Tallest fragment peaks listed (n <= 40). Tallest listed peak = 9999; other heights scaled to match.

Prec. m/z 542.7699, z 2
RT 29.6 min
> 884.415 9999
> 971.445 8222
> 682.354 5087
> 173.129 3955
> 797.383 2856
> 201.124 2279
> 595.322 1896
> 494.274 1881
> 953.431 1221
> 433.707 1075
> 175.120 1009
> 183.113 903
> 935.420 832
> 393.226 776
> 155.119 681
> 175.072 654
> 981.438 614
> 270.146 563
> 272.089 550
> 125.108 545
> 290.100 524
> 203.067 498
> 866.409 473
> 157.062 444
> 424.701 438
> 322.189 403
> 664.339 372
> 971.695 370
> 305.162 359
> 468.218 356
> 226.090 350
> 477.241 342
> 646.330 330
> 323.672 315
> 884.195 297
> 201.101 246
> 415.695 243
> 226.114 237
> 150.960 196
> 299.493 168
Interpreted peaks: {"175.120": "y1", "322.189": "y2", "393.226": "y3", "494.274": "y4", "595.322": "y5", "682.354": "y6", "797.383": "y7", "884.415": "y8", "971.445": "y9", "201.124": "b2", "305.162": "y2-NH3", "664.339": "y6-H2O", "866.409": "y8-H2O", "433.707": "y8-H2O 2+", "953.431": "y9-H2O", "183.113": "b2-H2O", "270.146": "b3-H2O", "173.129": "a2", "157.062": "internal-SS-H2O", "175.072": "internal-SS", "203.067": "internal-SD", "272.089": "internal-SSD-H2O", "290.100": "internal-SSD"}
Proposed peptide: LSSDSTTAFR [0.99]
Elemental formula: C45H73N13O18
Calculated monoisotopic mass: 1083.5197 Da
Bond coverage: 9 of 9
Source protein: Collagen alpha-3(VI) chain isoform X2 (COL6A3, A0A6J0UD58)
Location: 1789-1798
Organism: Pogona vitticeps
Observed mass: 1083.525 Da
Stretches of unproven order: none

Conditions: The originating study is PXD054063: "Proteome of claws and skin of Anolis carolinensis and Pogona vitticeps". Organisms in this study: Anolis carolinensis and Pogona vitticeps. The sample: material: back skin. The protease used was trypsin. Fragmentation: HCD; instrument: Orbitrap Exploris 480.